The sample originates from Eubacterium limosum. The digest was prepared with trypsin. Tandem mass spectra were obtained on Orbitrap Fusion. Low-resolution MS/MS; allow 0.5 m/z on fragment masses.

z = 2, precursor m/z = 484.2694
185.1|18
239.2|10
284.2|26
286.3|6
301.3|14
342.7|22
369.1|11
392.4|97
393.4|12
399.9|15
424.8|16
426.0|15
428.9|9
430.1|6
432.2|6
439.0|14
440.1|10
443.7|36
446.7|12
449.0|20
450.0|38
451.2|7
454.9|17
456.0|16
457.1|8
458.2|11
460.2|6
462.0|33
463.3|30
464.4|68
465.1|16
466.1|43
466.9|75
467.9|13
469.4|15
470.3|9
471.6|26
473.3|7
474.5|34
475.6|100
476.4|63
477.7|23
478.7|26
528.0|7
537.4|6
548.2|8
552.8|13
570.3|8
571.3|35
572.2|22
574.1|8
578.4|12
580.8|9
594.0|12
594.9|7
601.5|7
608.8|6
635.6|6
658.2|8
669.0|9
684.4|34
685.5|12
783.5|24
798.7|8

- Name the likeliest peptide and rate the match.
  AIVISDHGR, very high

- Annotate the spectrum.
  {"y5+": 571.3, "y5++": 286.3, "y6+": 684.4, "y6++": 342.7, "y7+": 783.5, "y7++": 392.4, "y8++": 449.0, "b2+": 185.1, "b3+": 284.2, "precursor-H2O++": 475.6, "y6+ isotope": 685.5}

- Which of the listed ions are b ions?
  b2 and b3.

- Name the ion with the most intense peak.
  The peak at m/z 475.6 comes from precursor-H2O++, that is, the whole peptide after loss of water.

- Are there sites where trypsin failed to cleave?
  There are none.